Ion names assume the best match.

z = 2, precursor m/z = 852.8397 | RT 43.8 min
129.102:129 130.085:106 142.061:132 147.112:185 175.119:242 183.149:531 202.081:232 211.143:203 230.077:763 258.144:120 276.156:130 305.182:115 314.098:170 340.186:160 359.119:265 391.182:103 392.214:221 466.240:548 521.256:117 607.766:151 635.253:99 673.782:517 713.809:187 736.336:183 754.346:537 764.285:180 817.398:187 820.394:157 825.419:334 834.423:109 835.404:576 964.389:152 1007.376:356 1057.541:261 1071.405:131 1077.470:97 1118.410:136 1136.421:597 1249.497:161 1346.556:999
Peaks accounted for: y1 at 147.112 | y2 at 276.156 | y3 at 391.182 | y5 at 635.253 | y6 at 764.285 | y8 at 1007.376 | y9 at 1136.421 | y10 at 1249.497 | y11 at 1346.556 | y11^2 at 673.782 | b2 at 230.077 | b3 at 359.119 | y1-H2O at 129.102 | y1-NH3 at 130.085 | y2-H2O at 258.144 | y9-H2O at 1118.410 | a2 at 202.081 | internal PI-CO at 183.149 | internal PI at 211.143 | internal EPI at 340.186
Potential peptides:
#1 [Carbamidomethyl]-DGEPIENEEEDDEK 0.60
#2 D[Carbamidomethyl]GEPIENEEEDDEK 0.10
#3 none of these 0.30
The doubt is over which residue is modified.

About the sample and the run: The sample material stems from Mus musculus. Sample conditions: genotype: wild type. Cleavage enzyme: trypsin. Spectra from Q Exactive Plus, fragmentation method HCD.